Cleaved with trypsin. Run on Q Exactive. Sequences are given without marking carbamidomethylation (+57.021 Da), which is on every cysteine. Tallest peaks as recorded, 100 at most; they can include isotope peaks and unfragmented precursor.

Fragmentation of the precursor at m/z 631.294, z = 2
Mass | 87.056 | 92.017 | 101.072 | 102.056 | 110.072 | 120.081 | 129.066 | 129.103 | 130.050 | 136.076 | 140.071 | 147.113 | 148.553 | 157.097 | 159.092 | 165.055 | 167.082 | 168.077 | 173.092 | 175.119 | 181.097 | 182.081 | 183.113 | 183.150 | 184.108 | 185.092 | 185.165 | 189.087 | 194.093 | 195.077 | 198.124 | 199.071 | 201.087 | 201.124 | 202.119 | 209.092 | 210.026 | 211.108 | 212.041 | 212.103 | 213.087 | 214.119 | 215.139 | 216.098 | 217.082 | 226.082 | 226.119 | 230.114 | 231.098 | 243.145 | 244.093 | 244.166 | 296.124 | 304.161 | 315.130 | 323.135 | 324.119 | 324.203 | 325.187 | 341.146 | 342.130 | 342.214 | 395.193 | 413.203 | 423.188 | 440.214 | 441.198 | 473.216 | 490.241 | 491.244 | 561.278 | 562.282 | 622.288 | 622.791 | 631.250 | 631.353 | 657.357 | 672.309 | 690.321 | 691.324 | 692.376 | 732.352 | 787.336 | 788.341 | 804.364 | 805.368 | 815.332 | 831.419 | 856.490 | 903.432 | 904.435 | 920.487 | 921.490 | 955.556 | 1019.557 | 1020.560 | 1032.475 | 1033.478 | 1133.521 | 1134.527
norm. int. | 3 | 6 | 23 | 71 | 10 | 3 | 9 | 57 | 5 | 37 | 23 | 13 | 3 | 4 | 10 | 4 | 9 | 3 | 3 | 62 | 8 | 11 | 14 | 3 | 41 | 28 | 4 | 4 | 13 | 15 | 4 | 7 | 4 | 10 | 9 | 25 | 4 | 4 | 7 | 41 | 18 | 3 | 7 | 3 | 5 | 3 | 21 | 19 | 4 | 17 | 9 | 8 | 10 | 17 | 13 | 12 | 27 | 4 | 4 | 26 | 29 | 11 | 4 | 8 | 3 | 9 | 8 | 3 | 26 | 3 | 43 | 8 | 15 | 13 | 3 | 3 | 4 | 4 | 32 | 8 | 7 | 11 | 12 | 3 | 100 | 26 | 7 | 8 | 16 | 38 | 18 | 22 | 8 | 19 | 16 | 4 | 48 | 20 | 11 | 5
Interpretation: QTEVNEAWER
Est. probability: 99%
Not ruled out: none
Mods: none | Monoisotopic mass: 1260.5735 Da | Residues the ladder does not order: none
Labelled peaks: 87.056: imm(N), 101.072: a1, 102.056: imm(E), 159.092: imm(W), 173.092: internal-EA-CO, 175.119: y1, 201.087: internal-EA, 202.119: a2, 212.103: b2-H2O, 213.087: b2-NH3, 214.119: internal-VN, 216.098: internal-NE-CO, 226.082: internal-NE-H2O, 230.114: b2, 231.098: internal-TE, 244.093: internal-NE, 304.161: y2, 315.130: internal-NEA, 341.146: b3-H2O, 342.130: b3-NH3, 440.214: b4-H2O, 441.198: b4-NH3, 473.216: y3-NH3, 490.241: y3, 491.244: y3 iso1, 561.278: y4, 562.282: y4 iso1, 622.288: parent-H2O²⁺, 622.791: parent-H2O²⁺ iso1, 672.309: y5-H2O, 690.321: y5, 691.324: y5 iso1, 787.336: y6-NH3, 788.341: y6-NH3 iso1, 804.364: y6, 805.368: y6 iso1, 903.432: y7, 904.435: y7 iso1, 1032.475: y8, 1033.478: y8 iso1, 1133.521: y9, 1134.527: y9 iso1